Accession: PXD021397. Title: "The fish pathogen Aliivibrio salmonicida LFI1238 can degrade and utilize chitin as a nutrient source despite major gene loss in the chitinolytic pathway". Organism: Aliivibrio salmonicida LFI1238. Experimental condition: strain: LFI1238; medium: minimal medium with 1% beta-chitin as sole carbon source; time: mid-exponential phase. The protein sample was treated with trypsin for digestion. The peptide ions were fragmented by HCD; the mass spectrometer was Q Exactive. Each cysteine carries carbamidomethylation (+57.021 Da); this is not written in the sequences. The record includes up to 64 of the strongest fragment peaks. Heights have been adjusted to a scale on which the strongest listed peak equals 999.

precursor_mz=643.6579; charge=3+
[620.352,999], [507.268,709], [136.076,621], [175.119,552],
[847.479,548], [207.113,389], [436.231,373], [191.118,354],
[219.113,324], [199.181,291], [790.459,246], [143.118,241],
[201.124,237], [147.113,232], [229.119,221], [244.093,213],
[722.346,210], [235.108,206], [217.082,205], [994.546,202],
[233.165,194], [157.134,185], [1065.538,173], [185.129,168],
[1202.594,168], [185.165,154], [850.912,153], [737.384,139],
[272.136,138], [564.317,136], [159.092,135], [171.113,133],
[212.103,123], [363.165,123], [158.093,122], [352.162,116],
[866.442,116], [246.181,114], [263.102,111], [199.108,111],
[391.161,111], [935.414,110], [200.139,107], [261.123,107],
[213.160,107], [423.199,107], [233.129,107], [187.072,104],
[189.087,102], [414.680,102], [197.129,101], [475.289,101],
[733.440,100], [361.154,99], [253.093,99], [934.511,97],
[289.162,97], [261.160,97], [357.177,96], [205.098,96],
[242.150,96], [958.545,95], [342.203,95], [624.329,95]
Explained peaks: y5+ = 620.35, y4+ = 507.27, immonium Y = 136.08, y1+ = 175.12, y8+ = 847.48, a2+ = 207.11, y3+ = 436.23, internal-AF-CO = 191.12, internal-AF = 219.11, y7+ = 790.46, internal-GI-CO = 143.12, b2+ = 235.11, internal-TD = 217.08, y9+ = 994.55, internal-IA-CO = 157.13, internal-IA = 185.13, y2-NH3+ = 272.14, internal-GI = 171.11, b3+ = 363.17, y1-NH3+ = 158.09, internal-PT = 199.11, b9+ = 935.41, internal-TS = 189.09, y6+ = 733.44, y2+ = 289.16, internal-PTSA = 357.18, internal-FG = 205.10
Top candidate: AYQTDPTSAFGGIIAFNR (0.99)
PTMs: none
Chemical formula: C87H129N23O27
Theoretical neutral mass: 1927.9428 Da
Precursor error: +4.7 ppm
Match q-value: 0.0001
Source protein: Bifunctional purine biosynthesis protein PurH (purH, B6ENA8)
Position in protein: 308-325
Taxon: Aliivibrio salmonicida
Residues the ladder does not order: A1-Y2, T4-A9